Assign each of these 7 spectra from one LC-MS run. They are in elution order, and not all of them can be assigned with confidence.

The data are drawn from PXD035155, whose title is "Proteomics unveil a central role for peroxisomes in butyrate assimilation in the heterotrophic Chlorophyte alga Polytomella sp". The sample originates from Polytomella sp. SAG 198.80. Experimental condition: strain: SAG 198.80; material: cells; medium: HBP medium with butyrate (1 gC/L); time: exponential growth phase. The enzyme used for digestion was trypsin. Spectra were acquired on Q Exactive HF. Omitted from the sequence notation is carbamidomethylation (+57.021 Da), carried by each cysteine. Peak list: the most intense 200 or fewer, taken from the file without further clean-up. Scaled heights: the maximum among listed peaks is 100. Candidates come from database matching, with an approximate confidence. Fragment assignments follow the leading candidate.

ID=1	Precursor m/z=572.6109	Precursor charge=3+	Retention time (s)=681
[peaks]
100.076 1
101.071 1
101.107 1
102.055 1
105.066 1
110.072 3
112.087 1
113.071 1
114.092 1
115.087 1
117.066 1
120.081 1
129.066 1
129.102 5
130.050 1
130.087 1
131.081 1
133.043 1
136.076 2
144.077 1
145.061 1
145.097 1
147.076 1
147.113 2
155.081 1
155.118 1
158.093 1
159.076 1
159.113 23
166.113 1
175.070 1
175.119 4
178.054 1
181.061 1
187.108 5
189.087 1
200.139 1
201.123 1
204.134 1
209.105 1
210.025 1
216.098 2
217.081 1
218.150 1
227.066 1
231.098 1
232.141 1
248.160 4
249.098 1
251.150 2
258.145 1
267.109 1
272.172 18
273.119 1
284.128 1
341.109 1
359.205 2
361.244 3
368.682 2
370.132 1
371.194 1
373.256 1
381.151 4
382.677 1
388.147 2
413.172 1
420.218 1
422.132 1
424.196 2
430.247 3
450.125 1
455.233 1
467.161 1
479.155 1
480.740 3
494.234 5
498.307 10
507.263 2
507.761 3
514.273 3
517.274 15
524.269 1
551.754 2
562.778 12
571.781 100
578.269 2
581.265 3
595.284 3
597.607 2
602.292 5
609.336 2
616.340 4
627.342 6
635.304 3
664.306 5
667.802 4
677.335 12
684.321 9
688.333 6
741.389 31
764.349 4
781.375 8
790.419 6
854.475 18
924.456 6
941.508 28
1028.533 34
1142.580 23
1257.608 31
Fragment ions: no ion series assigned
Peptide: no reliable match

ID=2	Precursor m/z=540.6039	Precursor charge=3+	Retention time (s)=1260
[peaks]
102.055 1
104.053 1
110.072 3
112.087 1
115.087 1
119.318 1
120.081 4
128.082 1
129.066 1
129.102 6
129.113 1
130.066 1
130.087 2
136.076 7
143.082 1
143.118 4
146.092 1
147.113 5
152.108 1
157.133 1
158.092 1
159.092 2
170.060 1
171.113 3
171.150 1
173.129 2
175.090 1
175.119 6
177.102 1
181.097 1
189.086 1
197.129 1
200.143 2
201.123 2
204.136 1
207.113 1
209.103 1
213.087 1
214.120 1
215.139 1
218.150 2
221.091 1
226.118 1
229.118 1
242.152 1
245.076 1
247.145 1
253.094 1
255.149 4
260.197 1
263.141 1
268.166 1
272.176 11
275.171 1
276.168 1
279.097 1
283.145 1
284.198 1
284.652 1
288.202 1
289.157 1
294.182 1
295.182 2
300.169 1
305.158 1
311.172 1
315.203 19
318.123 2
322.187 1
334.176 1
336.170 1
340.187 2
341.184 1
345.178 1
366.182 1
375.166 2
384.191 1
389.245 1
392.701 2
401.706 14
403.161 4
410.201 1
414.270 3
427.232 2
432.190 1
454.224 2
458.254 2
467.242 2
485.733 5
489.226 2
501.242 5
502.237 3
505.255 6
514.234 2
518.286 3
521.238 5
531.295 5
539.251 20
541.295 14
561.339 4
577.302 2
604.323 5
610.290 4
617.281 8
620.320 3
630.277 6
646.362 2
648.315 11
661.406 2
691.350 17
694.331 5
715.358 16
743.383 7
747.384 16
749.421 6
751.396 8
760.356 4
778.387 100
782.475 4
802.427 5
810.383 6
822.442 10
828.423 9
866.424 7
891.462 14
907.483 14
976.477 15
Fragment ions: no ion series assigned
Peptide: none found

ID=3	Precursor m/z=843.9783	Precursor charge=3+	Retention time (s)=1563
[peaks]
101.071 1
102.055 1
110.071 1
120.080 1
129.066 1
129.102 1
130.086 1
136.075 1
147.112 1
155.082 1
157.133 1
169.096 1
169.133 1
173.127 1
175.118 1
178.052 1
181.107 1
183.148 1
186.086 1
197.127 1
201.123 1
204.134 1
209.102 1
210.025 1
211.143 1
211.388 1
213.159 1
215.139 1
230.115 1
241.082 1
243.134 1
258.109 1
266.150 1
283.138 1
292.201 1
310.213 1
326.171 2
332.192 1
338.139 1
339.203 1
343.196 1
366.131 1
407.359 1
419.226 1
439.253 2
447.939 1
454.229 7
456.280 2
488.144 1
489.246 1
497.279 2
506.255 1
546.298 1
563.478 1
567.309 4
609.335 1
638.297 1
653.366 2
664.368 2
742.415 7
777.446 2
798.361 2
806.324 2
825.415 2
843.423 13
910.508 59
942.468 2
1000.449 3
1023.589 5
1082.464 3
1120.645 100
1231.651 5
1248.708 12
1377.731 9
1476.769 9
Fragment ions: no ion series assigned
Peptide: none found

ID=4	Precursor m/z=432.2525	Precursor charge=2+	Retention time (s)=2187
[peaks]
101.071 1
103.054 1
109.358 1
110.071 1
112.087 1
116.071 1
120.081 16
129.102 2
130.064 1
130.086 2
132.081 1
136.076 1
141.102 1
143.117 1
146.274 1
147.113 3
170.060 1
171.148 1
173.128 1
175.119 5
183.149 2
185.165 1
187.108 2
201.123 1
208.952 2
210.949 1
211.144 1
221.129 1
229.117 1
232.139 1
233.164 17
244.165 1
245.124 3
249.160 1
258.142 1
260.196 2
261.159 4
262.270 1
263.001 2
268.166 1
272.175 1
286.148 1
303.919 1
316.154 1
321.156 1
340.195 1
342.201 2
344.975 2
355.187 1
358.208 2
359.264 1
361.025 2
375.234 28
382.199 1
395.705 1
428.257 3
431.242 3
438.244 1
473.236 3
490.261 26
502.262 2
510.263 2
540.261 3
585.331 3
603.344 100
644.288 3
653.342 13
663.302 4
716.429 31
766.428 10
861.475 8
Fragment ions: 175.119 is y(1) +R; 375.234 is y(3) +LS; 490.261 is y(4) +D; 603.344 is y(5) +L; 716.429 is y(6) +L; 261.159 is b(2) +FL; 245.124 is y(2)-NH3; 358.208 is y(3)-NH3; 473.236 is y(4)-NH3; 585.331 is y(5)-H2O; 233.164 is a(2); 173.128 is internal LS-CO; 201.123 is internal LS; 229.117 is internal LD; 342.201 is internal LLD; 112.087 is imm. R-NH3; 120.081 is imm. F
Peptide: FLLDLSR, fairly confident, 90%
Formula: C40H66N10O11
Mass error: -0.9 ppm

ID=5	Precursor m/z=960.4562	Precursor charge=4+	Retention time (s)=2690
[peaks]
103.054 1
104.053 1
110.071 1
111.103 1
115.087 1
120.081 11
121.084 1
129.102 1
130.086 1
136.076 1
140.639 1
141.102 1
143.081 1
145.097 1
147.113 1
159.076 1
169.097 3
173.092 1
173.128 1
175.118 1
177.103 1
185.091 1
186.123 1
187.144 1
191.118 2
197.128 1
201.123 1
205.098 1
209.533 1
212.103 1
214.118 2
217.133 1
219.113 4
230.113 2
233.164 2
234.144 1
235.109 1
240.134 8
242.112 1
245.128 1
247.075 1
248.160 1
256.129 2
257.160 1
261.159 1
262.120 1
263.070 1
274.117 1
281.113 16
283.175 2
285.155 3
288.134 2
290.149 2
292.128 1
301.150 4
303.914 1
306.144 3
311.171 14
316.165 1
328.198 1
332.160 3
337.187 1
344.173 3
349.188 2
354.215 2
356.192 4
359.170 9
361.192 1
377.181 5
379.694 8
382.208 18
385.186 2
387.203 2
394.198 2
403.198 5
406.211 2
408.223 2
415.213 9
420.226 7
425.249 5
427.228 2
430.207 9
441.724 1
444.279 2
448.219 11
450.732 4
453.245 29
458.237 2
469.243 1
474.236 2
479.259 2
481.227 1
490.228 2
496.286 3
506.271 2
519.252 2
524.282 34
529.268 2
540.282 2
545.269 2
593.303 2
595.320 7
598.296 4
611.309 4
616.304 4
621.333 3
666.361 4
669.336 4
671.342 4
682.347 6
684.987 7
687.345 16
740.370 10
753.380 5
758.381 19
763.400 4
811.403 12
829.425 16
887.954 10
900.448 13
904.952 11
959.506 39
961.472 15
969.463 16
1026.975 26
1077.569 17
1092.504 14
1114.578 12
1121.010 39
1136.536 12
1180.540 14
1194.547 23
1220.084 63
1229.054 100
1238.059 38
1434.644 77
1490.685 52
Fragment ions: 147.113 is y(1) +K; 529.268 is b(5); 616.304 is b(6) +S; 687.345 is b(7) +A; 758.381 is b(8) +A; 829.425 is b(9) +A; 1490.685 is b(14); 130.086 is y(1)-NH3; 598.296 is b(6)-H2O; 669.336 is b(7)-H2O; 740.370 is b(8)-H2O; 811.403 is b(9)-H2O; 104.053 is imm. M; 120.081 is imm. F; 121.084 is imm. F M+1
Peptide: DTNVVSAAADCLCLM(ox)MRTSKGASLAVM(ox)EAGFIGTMK, doubtful, 10% / DTNVVSAAADCLCLMMRTSKGASLAVM(ox)EAGFIGTM(ox)K, doubtful, 10% / DTNVVSAAADCLCLMM(ox)RTSKGASLAVM(ox)EAGFIGTMK, doubtful, 10%
The doubt is over which residue is modified.

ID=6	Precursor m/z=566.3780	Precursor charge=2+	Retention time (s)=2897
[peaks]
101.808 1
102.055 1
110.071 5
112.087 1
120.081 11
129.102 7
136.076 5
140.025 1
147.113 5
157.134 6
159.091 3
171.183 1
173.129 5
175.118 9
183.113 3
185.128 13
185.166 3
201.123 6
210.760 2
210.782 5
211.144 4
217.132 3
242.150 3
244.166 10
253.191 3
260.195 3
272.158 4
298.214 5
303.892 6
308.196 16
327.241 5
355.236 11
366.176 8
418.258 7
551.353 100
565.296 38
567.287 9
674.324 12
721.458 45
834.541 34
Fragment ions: 147.113 is y(1) +K; 244.166 is y(2) +P; 551.353 is y(5) +PPL; 721.458 is y(7) +GL; 834.541 is y(8) +L; 185.128 is b(2) +IA; 298.214 is b(3) +I; 129.102 is y(1)-H2O; 157.134 is a(2); 211.144 is internal LP; 308.196 is internal LPP; 355.236 is internal AILG
Peptide: IAILGLPPLPK, fairly confident, 95%
Formula: C56H98N12O12
Mass error: -1.1 ppm

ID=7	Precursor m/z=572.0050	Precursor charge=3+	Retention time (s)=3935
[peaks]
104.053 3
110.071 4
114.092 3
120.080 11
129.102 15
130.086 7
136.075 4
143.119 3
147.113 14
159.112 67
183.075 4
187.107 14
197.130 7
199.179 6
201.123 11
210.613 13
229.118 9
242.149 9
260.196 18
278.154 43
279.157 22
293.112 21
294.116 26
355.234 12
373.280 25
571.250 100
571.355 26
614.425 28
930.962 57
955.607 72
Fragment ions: 147.113 is y(1) +K; 260.196 is y(2) +L; 373.280 is y(3) +L; 614.425 is y(5) +QI; 955.607 is y(8) +DLL; 187.107 is b(2) +SV; 129.102 is y(1)-H2O; 130.086 is y(1)-NH3; 159.112 is a(2); 201.123 is internal LS; 229.118 is internal VE; 242.149 is internal LQ; 355.234 is internal LLQ
Peptide: SVEDLSKDLLQILLK, fairly confident, 90%
Formula: C77H136N18O25
Mass error: +0.4 ppm